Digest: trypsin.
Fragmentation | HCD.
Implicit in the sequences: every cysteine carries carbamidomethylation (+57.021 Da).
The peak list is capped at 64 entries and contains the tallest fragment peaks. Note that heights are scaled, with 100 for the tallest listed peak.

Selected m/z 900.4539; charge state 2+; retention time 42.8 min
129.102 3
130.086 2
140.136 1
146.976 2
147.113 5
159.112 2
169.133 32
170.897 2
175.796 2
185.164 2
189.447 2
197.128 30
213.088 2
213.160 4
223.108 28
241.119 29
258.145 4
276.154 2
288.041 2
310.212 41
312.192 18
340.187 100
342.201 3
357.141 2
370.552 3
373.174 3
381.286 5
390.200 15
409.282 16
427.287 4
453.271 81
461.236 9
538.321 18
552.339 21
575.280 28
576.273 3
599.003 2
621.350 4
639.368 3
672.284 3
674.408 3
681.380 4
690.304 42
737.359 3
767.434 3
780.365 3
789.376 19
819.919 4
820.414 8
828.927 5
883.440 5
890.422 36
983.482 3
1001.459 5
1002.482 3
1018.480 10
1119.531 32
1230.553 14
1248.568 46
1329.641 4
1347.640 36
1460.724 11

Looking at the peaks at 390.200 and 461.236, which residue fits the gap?
The step is 71.036; alanine (A) has residue mass 71.037 and matches it.

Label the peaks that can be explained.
{"147.113": "y1", "276.154": "y2", "390.200": "y3", "461.236": "y4", "575.280": "y5", "690.304": "y6", "789.376": "y7", "890.422": "y8", "1018.480": "y9", "1119.531": "y10", "1248.568": "y11", "1347.640": "y12", "1460.724": "y13", "828.927": "y15^2", "241.119": "b2", "340.187": "b3", "453.271": "b4", "552.339": "b5", "681.380": "b6", "129.102": "y1-18", "130.086": "y1-17", "258.145": "y2-18", "373.174": "y3-17", "1001.459": "y9-17", "1230.553": "y11-18", "1329.641": "y12-18", "819.919": "y15-18^2", "820.414": "y15-17^2", "223.108": "b2-18", "312.192": "a3", "169.133": "int(PV-28)", "185.164": "int(VL-28)", "197.128": "int(PV)", "213.160": "int(VL)", "310.212": "int(PVL)", "342.201": "int(LVE)", "409.282": "int(PVLV)", "538.321": "int(PVLVE)", "639.368": "int(PVLVET)"}

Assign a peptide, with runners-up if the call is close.
[Acetyl]-TPVLVETQTVDNANEK, 0.99

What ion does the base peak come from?
m/z 340.187 corresponds to b3, i.e. the first 3 residues (TPV), charge 1+.